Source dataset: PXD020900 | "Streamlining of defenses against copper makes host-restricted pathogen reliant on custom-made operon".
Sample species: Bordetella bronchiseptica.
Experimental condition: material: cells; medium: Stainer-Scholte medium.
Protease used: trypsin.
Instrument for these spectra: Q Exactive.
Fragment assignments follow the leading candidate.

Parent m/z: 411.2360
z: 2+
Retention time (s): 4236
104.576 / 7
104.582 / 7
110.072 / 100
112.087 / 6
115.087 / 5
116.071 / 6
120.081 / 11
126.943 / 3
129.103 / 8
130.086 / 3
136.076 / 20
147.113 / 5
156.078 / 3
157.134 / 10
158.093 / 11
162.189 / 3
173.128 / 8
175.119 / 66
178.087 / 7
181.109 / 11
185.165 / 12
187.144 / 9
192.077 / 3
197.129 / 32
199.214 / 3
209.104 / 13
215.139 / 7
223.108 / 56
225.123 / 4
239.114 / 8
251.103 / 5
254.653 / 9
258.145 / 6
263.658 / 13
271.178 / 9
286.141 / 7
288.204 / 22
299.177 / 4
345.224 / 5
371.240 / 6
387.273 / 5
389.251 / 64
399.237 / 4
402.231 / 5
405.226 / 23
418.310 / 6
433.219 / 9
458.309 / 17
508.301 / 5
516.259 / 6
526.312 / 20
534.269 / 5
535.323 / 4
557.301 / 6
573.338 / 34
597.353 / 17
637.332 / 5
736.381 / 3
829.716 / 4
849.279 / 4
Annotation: 175.119 (y_1) | 288.204 (y_2) | 389.251 (y_3) | 526.312 (y_4) | 263.658 (y_4++) | 597.353 (y_5) | 299.177 (y_5++) | 225.123 (b_2) | 433.219 (b_4) | 534.269 (b_5) | 158.093 (y_1-NH3) | 271.178 (y_2-NH3) | 371.240 (y_3-H2O) | 508.301 (y_4-H2O) | 254.653 (y_4-H2O++) | 516.259 (b_5-H2O) | 197.129 (a_2) | 405.226 (a_4) | 402.231 (prec-H2O++) | 181.109 (int(AH-CO)) | 187.144 (int(TL-CO)) | 209.104 (int(AH)) | 215.139 (int(TL)) | 239.114 (int(HT)) | 110.072 (immonium H) | 112.087 (immonium R-NH3)
Likeliest peptide: (pyro)-QLAHTLR [99%]
Modifications: cyclisation to pyroglutamate on the N-terminus | Elemental formula: C36H60N12O10 | Calculated monoisotopic mass: 820.4555 Da | Mass error: +2.3 ppm | Bonds covered: 5 of 6 | Taxon: Bordetella bronchiseptica | Neutral mass: 820.457 Da